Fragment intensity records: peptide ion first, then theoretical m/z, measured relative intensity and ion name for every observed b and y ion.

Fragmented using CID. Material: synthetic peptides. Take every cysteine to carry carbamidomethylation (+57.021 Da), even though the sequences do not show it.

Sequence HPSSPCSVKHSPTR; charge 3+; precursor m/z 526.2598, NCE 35
175.119 (0.01) [y1+]
205.095 (0.01) [b4++]
230.629 (0.01) [y4++]
235.119 (0.14) [b2+]
299.159 (0.11) [y5++]
363.206 (0.03) [y6++]
373.219 (0.03) [y3+]
377.153 (0.01) [b7++]
409.183 (0.01) [b4+]
412.741 (0.01) [y7++]
456.257 (0.01) [y8++]
460.251 (0.06) [y4+]
506.236 (0.02) [b5+]
559.264 (0.01) [b10++]
584.798 (0.05) [y10++]
597.310 (0.17) [y5+]
602.780 (0.01) [b11++]
628.314 (0.07) [y11++]
651.306 (0.01) [b12++]
666.266 (0.02) [b6+]
671.830 (0.45) [y12++]
701.830 (0.02) [b13++]
720.357 (1.00) [y13++]
725.405 (0.03) [y6+]
753.298 (0.01) [b7+]
824.474 (0.01) [y7+]
852.367 (0.05) [b8+]
980.462 (0.02) [b9+]
1071.536 (0.01) [y9+]
1168.589 (0.01) [y10+]

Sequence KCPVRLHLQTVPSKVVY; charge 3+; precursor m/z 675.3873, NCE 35
243.131 (0.01) [b4++]
281.150 (0.03) [y2+]
289.133 (0.04) [b2+]
298.176 (0.01) [y5++]
321.181 (0.01) [b5++]
346.703 (0.01) [y6++]
380.218 (0.02) [y3+]
386.186 (0.02) [b3+]
396.237 (0.01) [y7++]
446.253 (0.02) [b7++]
446.761 (0.02) [y8++]
485.254 (0.01) [b4+]
502.795 (0.10) [b8++]
508.313 (0.03) [y4+]
566.824 (0.10) [b9++]
567.332 (0.08) [y10++]
595.345 (0.05) [y5+]
617.348 (0.09) [b10++]
666.882 (1.00) [b11++]
692.398 (0.07) [y6+]
692.403 (0.07) [y12++]
715.408 (0.04) [b12++]
754.439 (0.01) [b6+]
758.924 (0.20) [b13++]
791.466 (0.05) [y7+]
819.988 (0.05) [y14++]
822.972 (0.19) [b14++]
868.515 (0.51) [y15++]
872.506 (0.18) [b15++]
891.498 (0.06) [b7+]
892.514 (0.06) [y8+]
922.040 (0.09) [b16++]
948.530 (0.29) [y16++]
1004.582 (0.04) [b8+]
1020.572 (0.02) [y9+]
1133.656 (0.01) [y10+]
1332.757 (0.01) [b11+]

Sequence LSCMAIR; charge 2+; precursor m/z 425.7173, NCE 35
175.119 (0.10) [y1+]
201.123 (0.28) [b2+]
288.203 (0.12) [y2+]
325.659 (0.74) [y5++]
359.240 (0.23) [y3+]
361.154 (0.10) [b3+]
369.175 (0.08) [y6++]
490.281 (0.39) [y4+]
492.194 (0.04) [b4+]
563.232 (0.06) [b5+]
650.311 (1.00) [y5+]
676.316 (0.07) [b6+]
737.343 (0.32) [y6+]

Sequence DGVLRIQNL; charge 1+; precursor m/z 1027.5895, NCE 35
374.203 (0.01) [y3+]
385.208 (0.01) [b4+]
487.287 (0.01) [y4+]
541.309 (0.02) [b5+]
643.389 (0.01) [y5+]
654.393 (0.01) [b6+]
756.473 (0.01) [y6+]
782.452 (0.03) [b7+]
855.541 (0.01) [y7+]
896.495 (0.05) [b8+]
912.562 (1.00) [y8+]

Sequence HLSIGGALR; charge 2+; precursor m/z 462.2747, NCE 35
175.119 (0.03) [y1+]
226.137 (0.01) [b4++]
237.145 (0.01) [y5++]
251.150 (0.49) [b2+]
283.158 (0.01) [b6++]
288.203 (0.01) [y2+]
293.687 (0.01) [y6++]
337.203 (0.01) [y7++]
338.182 (0.04) [b3+]
359.240 (0.01) [y3+]
375.219 (0.01) [b8++]
416.262 (0.03) [y4+]
451.266 (0.03) [b4+]
473.283 (0.12) [y5+]
508.288 (0.01) [b5+]
565.309 (0.01) [b6+]
586.367 (0.12) [y6+]
636.346 (0.02) [b7+]
673.399 (1.00) [y7+]
749.430 (0.02) [b8+]
786.483 (0.17) [y8+]

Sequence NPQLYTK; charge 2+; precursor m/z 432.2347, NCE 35
147.113 (0.03) [y1+]
212.103 (0.04) [b2+]
248.160 (0.08) [y2+]
262.658 (0.01) [y4++]
326.687 (0.05) [y5++]
340.162 (0.06) [b3+]
375.213 (1.00) [y6++]
411.224 (0.14) [y3+]
453.246 (0.05) [b4+]
524.308 (0.16) [y4+]
616.309 (0.03) [b5+]
652.366 (0.14) [y5+]
717.357 (0.05) [b6+]
749.419 (0.04) [y6+]

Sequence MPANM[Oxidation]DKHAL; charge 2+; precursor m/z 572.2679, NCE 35
203.139 (0.01) [y2+]
229.101 (0.02) [b2+]
300.138 (0.04) [b3+]
340.198 (0.10) [y3+]
414.181 (0.02) [b4+]
422.703 (0.02) [y7++]
458.221 (0.15) [y8++]
468.293 (0.13) [y4+]
471.202 (0.06) [b8++]
506.721 (1.00) [b9++]
506.748 (1.00) [y9++]
561.216 (0.02) [b5+]
583.320 (0.01) [y5+]
676.243 (0.17) [b6+]
730.355 (0.01) [y6+]
804.338 (0.09) [b7+]
844.398 (0.07) [y7+]
915.435 (0.04) [y8+]
941.397 (0.01) [b8+]
1012.434 (0.02) [b9+]
1012.488 (0.02) [y9+]

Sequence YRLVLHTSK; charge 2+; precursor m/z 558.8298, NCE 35
234.145 (0.27) [y2+]
266.666 (0.01) [b4++]
320.172 (0.10) [b2+]
323.208 (0.01) [b5++]
335.193 (0.40) [y3+]
342.706 (0.02) [y6++]
391.737 (0.22) [b6++]
399.248 (0.03) [y7++]
433.256 (0.25) [b3+]
442.261 (0.32) [b7++]
472.251 (0.32) [y4+]
477.298 (0.73) [y8++]
485.777 (0.84) [b8++]
532.324 (0.50) [b4+]
585.336 (0.15) [y5+]
645.408 (0.58) [b5+]
684.404 (0.06) [y6+]
782.467 (1.00) [b6+]
797.488 (0.18) [y7+]
883.515 (0.46) [b7+]
953.589 (0.07) [y8+]
970.547 (0.18) [b8+]

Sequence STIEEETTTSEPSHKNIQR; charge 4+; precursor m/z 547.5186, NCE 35
175.119 (0.01) [y1+]
189.087 (0.30) [b2+]
265.656 (0.01) [y4++]
265.824 (0.01) [y6+++]
302.171 (0.05) [b3+]
303.178 (0.02) [y2+]
327.186 (0.04) [y8+++]
329.703 (0.02) [y5++]
370.200 (0.01) [y9+++]
398.233 (0.02) [y6++]
399.211 (0.09) [y10+++]
416.262 (0.01) [y3+]
431.214 (0.09) [b4+]
432.893 (0.37) [y11+++]
441.749 (0.02) [y7++]
466.576 (0.50) [y12+++]
490.275 (0.78) [y8++]
553.257 (0.01) [b15+++]
554.797 (0.08) [y9++]
560.256 (0.03) [b5+]
586.287 (0.15) [y15+++]
598.313 (1.00) [y10++]
648.836 (0.64) [y11++]
658.399 (0.02) [y5+]
671.652 (0.07) [b18+++]
689.299 (0.08) [b6+]
699.360 (0.53) [y12++]
700.678 (0.21) [y18+++]
749.884 (0.17) [y13++]
765.334 (0.01) [b14++]
790.346 (0.05) [b7+]
795.458 (0.01) [y6+]
814.405 (0.07) [y14++]
829.381 (0.01) [b15++]
878.927 (0.20) [y15++]
882.490 (0.01) [y7+]
886.403 (0.01) [b16++]
891.394 (0.02) [b8+]
943.448 (0.04) [y16++]
979.543 (0.01) [y8+]
992.442 (0.01) [b9+]
1079.474 (0.01) [b10+]

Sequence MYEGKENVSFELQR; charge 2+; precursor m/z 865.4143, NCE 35
295.111 (0.07) [b2+]
303.178 (0.03) [y2+]
416.262 (0.17) [y3+]
424.154 (0.09) [b3+]
476.216 (0.01) [b8++]
481.175 (0.04) [b4+]
496.762 (0.01) [y8++]
519.732 (0.01) [b9++]
545.304 (0.18) [y4+]
561.283 (0.01) [y9++]
593.266 (0.01) [b10++]
609.270 (0.09) [b5+]
625.330 (0.08) [y10++]
653.841 (0.41) [y11++]
692.373 (0.23) [y5+]
714.329 (0.01) [b12++]
718.362 (0.32) [y12++]
738.313 (0.19) [b6+]
779.405 (1.00) [y6+]
799.894 (0.17) [y13++]
852.356 (0.09) [b7+]
878.473 (0.22) [y7+]
951.424 (0.28) [b8+]
992.516 (0.60) [y8+]
1038.456 (0.08) [b9+]
1121.559 (0.91) [y9+]
1185.525 (0.06) [b10+]
1249.654 (0.08) [y10+]
1306.675 (0.22) [y11+]
1314.567 (0.08) [b11+]
1427.651 (0.03) [b12+]
1435.718 (0.08) [y12+]
1555.710 (0.05) [b13+]
1598.781 (0.01) [y13+]

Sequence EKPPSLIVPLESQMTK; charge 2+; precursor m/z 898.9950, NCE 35
355.198 (0.01) [b3+]
379.201 (0.01) [y3+]
452.250 (0.01) [b4+]
467.239 (0.01) [y8++]
481.289 (0.02) [b9++]
507.260 (0.01) [y4+]
516.773 (0.01) [y9++]
537.832 (0.01) [b10++]
539.282 (0.01) [b5+]
573.315 (0.01) [y10++]
594.292 (0.02) [y5+]
652.366 (0.04) [b6+]
673.373 (0.01) [y12++]
721.900 (0.01) [y13++]
723.334 (0.01) [y6+]
765.451 (0.06) [b7+]
770.426 (1.00) [y14++]
775.418 (0.01) [b14++]
825.942 (0.01) [b15++]
834.474 (0.04) [y15++]
836.418 (0.01) [y7+]
864.519 (0.03) [b8+]
933.471 (0.10) [y8+]
961.572 (0.01) [b9+]
1032.539 (0.05) [y9+]
1074.656 (0.01) [b10+]
1145.623 (0.04) [y10+]
1203.698 (0.01) [b11+]
1258.708 (0.01) [y11+]
1290.730 (0.01) [b12+]
1345.740 (0.01) [y12+]
1418.789 (0.01) [b13+]
1442.792 (0.02) [y13+]
1539.845 (0.02) [y14+]
1549.829 (0.01) [b14+]
1650.877 (0.01) [b15+]

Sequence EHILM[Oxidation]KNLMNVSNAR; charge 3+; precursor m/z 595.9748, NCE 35
175.119 (0.01) [y1+]
224.119 (0.01) [y4++]
246.156 (0.04) [y2+]
247.142 (0.01) [b4++]
267.109 (0.14) [b2+]
273.653 (0.02) [y5++]
330.675 (0.02) [y6++]
360.199 (0.10) [y3+]
380.193 (0.16) [b3+]
396.195 (0.10) [y7++]
441.729 (0.04) [b7++]
447.231 (0.88) [y4+]
493.277 (0.06) [b4+]
498.271 (0.15) [b8++]
509.759 (0.08) [y9++]
546.299 (0.48) [y5+]
563.791 (0.35) [b9++]
573.806 (0.32) [y10++]
620.812 (0.09) [b10++]
640.312 (0.10) [b5+]
647.324 (0.49) [y11++]
660.342 (0.88) [y6+]
670.347 (0.18) [b11++]
703.866 (0.83) [y12++]
713.863 (0.04) [b12++]
760.408 (1.00) [y13++]
768.407 (0.05) [b6+]
791.383 (0.37) [y7+]
806.403 (0.16) [b14++]
828.937 (0.02) [y14++]
882.450 (0.01) [b7+]
904.467 (0.04) [y8+]
995.534 (0.03) [b8+]
1018.510 (0.04) [y9+]
1126.575 (0.01) [b9+]
1146.605 (0.02) [y10+]
1293.640 (0.01) [y11+]

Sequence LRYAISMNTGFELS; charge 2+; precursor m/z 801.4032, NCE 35
270.192 (0.02) [b2+]
348.177 (0.04) [y3+]
418.228 (0.01) [b7++]
433.256 (0.03) [b3+]
475.250 (0.01) [b8++]
495.245 (0.03) [y4+]
504.293 (0.11) [b4+]
525.774 (0.02) [b9++]
552.266 (0.04) [y5+]
554.284 (0.02) [b10++]
617.377 (0.74) [b5+]
627.819 (0.19) [b11++]
653.314 (0.12) [y6+]
692.340 (1.00) [b12++]
704.409 (0.15) [b6+]
744.861 (0.07) [y13++]
748.882 (0.79) [b13++]
767.357 (0.17) [y7+]
835.449 (0.23) [b7+]
898.398 (0.07) [y8+]
949.492 (0.19) [b8+]
985.430 (0.39) [y9+]
1050.540 (0.19) [b9+]
1098.514 (0.08) [y10+]
1107.562 (0.12) [b10+]
1169.551 (0.03) [y11+]
1254.630 (0.29) [b11+]
1332.614 (0.06) [y12+]
1383.673 (0.25) [b12+]
1488.715 (0.01) [y13+]
1496.757 (0.01) [b13+]

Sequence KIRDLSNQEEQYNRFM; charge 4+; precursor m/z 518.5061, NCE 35
150.058 (0.02) [y1+]
171.776 (0.01) [b4+++]
209.471 (0.01) [b5+++]
227.118 (0.01) [y3++]
238.482 (0.01) [b6+++]
242.186 (0.02) [b2+]
257.161 (0.01) [b4++]
276.496 (0.01) [b7+++]
284.139 (0.03) [y4++]
297.127 (0.06) [y2+]
313.703 (0.01) [b5++]
319.182 (0.01) [b8+++]
357.219 (0.04) [b6++]
362.196 (0.08) [b9+++]
365.671 (0.13) [y5++]
398.287 (0.01) [b3+]
405.211 (0.12) [b10+++]
414.240 (0.04) [b7++]
429.700 (0.13) [y6++]
447.897 (0.57) [b11+++]
453.228 (0.11) [y3+]
478.270 (0.13) [b8++]
494.221 (0.09) [y7++]
502.251 (0.15) [b12+++]
513.314 (0.01) [b4+]
540.266 (0.05) [b13+++]
542.791 (0.30) [b9++]
567.271 (0.49) [y4+]
592.299 (0.08) [b14+++]
607.312 (0.39) [b10++]
610.613 (0.01) [y14+++]
622.772 (0.03) [y9++]
626.398 (0.02) [b5+]
648.307 (0.02) [y15+++]
671.341 (1.00) [b11++]
713.430 (0.07) [b6+]
723.309 (0.01) [y11++]
730.334 (0.49) [y5+]
752.873 (0.04) [b12++]
827.473 (0.01) [b7+]
837.365 (0.01) [y13++]
858.393 (0.10) [y6+]
915.415 (0.01) [y14++]
955.532 (0.01) [b8+]
961.479 (0.01) [b15++]
987.435 (0.01) [y7+]
1084.575 (0.01) [b9+]
1116.478 (0.01) [y8+]
1213.617 (0.01) [b10+]